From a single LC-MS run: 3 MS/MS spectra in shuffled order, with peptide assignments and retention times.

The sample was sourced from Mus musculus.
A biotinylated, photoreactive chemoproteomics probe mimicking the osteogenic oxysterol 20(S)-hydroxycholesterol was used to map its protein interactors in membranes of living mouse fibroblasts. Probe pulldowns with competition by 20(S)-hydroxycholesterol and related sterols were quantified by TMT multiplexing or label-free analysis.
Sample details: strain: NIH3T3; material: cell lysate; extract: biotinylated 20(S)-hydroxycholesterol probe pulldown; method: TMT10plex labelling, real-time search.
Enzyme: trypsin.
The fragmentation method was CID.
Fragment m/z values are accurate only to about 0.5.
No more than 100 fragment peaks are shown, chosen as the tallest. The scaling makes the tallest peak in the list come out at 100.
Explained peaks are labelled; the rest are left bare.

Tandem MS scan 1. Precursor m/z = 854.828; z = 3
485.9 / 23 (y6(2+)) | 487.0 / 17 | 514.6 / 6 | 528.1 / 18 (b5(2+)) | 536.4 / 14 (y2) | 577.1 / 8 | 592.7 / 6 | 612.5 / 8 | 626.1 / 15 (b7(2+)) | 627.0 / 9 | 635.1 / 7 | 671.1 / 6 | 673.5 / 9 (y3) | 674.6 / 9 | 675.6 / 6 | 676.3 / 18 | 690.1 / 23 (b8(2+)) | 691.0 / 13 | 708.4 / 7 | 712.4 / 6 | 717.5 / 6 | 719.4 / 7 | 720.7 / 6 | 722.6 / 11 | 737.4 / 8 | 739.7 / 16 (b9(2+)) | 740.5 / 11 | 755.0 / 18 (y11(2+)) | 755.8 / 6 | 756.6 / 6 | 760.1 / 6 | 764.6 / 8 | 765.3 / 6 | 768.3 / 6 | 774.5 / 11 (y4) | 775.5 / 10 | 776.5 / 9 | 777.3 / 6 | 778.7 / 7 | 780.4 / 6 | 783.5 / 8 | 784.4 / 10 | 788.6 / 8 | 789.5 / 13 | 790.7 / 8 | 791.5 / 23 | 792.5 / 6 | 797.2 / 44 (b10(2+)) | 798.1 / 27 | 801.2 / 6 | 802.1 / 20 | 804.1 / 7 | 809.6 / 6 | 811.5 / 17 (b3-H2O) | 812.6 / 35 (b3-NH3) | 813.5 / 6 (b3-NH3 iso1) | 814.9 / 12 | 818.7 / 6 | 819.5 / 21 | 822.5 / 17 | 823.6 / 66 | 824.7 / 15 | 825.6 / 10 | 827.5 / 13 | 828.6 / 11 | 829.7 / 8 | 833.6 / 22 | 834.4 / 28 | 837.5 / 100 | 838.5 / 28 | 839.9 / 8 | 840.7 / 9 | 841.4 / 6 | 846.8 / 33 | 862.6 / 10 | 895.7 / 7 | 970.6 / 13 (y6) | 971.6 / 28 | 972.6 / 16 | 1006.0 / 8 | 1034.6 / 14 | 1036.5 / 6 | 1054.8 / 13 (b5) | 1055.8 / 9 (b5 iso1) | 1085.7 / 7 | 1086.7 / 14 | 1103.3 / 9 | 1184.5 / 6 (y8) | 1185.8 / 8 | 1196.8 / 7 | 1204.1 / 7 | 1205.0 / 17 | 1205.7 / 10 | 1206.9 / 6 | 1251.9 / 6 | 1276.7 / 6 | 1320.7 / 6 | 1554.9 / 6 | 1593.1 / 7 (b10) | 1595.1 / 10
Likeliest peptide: (tmt)-EK(tmt)LPQPVQVDPVTHC(cam)K(tmt) (prob. 99%)
Elution time: 109.4 minutes

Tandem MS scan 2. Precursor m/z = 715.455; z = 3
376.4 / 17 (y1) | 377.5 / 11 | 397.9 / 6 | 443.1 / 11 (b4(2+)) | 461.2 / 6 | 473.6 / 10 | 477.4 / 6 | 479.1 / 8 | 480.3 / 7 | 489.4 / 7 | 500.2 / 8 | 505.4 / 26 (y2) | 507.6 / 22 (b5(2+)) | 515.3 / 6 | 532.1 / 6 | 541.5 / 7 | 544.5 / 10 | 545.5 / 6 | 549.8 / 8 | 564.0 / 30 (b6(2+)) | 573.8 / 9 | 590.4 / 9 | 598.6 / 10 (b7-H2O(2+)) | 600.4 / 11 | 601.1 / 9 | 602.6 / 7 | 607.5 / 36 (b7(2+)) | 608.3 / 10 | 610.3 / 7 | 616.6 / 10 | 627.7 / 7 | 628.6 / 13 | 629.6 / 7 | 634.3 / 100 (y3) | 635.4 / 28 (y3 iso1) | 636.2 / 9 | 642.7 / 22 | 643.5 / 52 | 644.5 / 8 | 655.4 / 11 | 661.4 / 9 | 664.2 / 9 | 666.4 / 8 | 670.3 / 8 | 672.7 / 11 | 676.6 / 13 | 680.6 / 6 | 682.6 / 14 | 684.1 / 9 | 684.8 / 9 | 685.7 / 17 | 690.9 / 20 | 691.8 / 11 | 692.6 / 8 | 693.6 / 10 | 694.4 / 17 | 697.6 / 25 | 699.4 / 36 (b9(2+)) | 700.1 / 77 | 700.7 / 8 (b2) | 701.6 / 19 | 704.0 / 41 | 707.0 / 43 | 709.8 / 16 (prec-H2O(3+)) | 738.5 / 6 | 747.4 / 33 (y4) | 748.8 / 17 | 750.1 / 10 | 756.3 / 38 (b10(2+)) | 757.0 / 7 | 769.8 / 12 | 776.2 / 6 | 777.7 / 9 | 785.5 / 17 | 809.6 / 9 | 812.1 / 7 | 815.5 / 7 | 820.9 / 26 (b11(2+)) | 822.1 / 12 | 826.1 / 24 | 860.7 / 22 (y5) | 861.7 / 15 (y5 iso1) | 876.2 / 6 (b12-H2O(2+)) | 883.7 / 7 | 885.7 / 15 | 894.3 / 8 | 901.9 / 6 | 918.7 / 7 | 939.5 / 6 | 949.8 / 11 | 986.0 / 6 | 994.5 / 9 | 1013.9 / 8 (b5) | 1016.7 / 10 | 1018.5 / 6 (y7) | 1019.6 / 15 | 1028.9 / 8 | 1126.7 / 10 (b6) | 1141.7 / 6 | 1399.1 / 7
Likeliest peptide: (tmt)-K(tmt)LALELSALIEEK(tmt) (prob. 99%)
Elution time: 190.3 minutes

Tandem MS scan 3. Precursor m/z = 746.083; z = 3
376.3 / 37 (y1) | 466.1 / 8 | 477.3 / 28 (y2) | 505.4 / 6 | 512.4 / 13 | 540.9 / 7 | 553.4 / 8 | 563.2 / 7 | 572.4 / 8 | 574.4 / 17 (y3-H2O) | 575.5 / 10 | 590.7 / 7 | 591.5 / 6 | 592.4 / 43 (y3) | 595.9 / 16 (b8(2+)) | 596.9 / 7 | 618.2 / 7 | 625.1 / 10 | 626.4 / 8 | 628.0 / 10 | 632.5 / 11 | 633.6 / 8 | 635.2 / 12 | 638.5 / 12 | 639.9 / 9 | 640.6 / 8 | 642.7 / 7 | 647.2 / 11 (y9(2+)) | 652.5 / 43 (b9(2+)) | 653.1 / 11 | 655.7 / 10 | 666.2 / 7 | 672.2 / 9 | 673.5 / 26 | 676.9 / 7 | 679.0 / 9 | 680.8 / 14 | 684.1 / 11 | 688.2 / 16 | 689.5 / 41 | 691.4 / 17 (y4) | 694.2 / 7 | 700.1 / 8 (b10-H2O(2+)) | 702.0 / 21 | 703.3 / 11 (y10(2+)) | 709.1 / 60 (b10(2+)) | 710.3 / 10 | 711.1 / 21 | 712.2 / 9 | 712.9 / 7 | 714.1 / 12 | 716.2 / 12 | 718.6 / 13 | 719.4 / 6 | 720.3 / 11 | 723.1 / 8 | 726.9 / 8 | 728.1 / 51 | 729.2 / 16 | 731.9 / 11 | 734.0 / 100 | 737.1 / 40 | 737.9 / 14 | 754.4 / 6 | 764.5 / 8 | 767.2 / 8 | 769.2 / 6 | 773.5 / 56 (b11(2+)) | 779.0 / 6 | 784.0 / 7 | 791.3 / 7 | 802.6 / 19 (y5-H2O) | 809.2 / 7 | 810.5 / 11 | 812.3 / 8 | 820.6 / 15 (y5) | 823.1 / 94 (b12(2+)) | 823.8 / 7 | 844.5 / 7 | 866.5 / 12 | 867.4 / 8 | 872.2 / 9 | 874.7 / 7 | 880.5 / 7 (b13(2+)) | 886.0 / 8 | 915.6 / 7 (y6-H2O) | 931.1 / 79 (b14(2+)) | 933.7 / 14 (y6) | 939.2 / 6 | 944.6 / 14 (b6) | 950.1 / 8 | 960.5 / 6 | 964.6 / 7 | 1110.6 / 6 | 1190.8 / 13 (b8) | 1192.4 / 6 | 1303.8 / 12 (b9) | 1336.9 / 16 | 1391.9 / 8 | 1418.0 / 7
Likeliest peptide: (tmt)-NIM(ox)INLMDILEVDTK(tmt) (prob. 95%)
Elution time: 204.7 minutes